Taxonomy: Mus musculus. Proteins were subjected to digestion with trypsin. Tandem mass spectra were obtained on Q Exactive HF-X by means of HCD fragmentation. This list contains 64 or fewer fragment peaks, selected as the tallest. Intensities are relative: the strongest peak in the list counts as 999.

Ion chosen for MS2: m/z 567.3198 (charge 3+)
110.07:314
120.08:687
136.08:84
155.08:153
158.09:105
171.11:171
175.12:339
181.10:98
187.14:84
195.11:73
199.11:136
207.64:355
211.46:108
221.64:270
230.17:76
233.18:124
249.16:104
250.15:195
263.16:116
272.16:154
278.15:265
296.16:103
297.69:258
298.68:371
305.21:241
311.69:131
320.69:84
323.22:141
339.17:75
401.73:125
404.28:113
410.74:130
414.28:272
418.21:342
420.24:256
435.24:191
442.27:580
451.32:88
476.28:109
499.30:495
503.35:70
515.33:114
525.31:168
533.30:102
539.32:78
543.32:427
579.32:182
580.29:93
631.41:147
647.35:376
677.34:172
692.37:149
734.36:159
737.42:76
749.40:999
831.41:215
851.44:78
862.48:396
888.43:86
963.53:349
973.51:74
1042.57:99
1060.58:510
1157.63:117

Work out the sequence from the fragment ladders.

The 3+ precursor ion, m/z 567.3198, has neutral mass 1698.938 Da.

Here is the y series, read from the C-terminus and starting from water plus a proton (19.018):
y1 175.12: +156.10 = R
y3 435.24: +260.12 = possibly L/I + M(+15.99), or P + Y (order not shown)
y(n) 692.37: +257.13 = possibly A + W, or R + T (order not shown)
y(n) 749.40: +57.03 = G
y(n) 862.48: +113.08 = L/I
y(n) 963.53: +101.05 = T
y(n) 1060.58: +97.05 = P
y(n) 1157.63: +97.05 = P
Interval from the last y ion to the full peptide (MH+): 542.31 = possibly H + T, after taking off the terminal +304.21 (order not shown)

b ions read from the N-terminal end; the starting point is a proton (1.007):
b1 442.27: +441.26 = H with the terminal +304.21
b2 543.32: +101.05 = T

Combined: (tmtpro)-HTPPTLG[257.13][260.12]R. These steps give only the mass of each gap. L stands for leucine or isoleucine, which have the same mass.

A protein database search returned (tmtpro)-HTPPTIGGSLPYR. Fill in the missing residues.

GSL weighs 257.138, for the gap of 257.13.
PY weighs 260.116, for the gap of 260.12.
The whole peptide comes to 1698.938 Da, against 1698.938 measured.

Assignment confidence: 0.99
Marked peaks: y1 (175.12) | y3 (435.24) | y6 (692.37) | y7 (749.40) | y8 (862.48) | y9 (963.53) | y10 (1060.58) | y11 (1157.63) | y11++ (579.32) | b1 (442.27) | b1++ (221.64) | b2 (543.32) | b2++ (272.16) | b3++ (320.69) | b6++ (476.28) | b8++ (533.30) | y1-NH3 (158.09) | y3-NH3 (418.21) | y10-H2O (1042.57) | b2-H2O (525.31) | b2-H2O++ (263.16) | b3-H2O++ (311.69) | b5-H2O++ (410.74) | a1 (414.28) | a2 (515.33) | int(IG) (171.11) | int(TP-H2O) (181.10) | int(PP) (195.11) | int(TP) (199.11) | int(TPP-H2O) (278.15) | int(TPP) (296.16) | H immonium (110.07) | Y immonium (136.08) | cleaved tag (305.21)